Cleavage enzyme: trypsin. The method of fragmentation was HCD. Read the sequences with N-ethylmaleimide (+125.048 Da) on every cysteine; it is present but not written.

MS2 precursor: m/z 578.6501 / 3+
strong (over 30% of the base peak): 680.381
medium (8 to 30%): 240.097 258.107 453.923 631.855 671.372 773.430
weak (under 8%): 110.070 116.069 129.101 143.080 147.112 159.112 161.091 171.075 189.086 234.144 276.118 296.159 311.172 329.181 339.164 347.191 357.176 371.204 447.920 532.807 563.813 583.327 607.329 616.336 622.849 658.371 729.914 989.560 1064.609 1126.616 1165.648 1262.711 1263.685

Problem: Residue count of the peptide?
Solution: It has 16 residues.

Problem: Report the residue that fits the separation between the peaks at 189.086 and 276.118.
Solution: Difference 87.032, in line with serine (S) (residue mass 87.032).

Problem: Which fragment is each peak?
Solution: 147.112 y1 +K, 234.144 y2 +S, 371.204 y3 +H, 1064.609 y9, 532.807 y9++, 1165.648 y10 +T, 583.327 y10++, 1262.711 y11 +P, 631.855 y11++, 680.381 y12++ +P, 729.914 y13++ +V, 773.430 y14++ +S, 189.086 b2 +ST, 276.118 b3 +S, 129.101 y1-H2O, 622.849 y11-H2O++, 671.372 y12-H2O++, 171.075 b2-H2O, 258.107 b3-H2O, 357.176 b4-H2O, 161.091 a2, 296.159 internal-PPT, 110.070 H immonium

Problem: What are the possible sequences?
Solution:
#1 STSVPPTPVRPMIHSK - very high, 99%

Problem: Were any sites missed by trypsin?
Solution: Zero.

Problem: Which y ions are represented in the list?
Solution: y1, y2, y3, y9, y10, y11, y12, y13 and y14.

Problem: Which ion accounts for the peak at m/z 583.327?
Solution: m/z 583.327, ion y10++, the last 10 residues (TPVRPMIHSK), charge 2+.

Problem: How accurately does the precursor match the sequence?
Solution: Compared with the calculated m/z (578.6504), the error amounts to -0.5 ppm.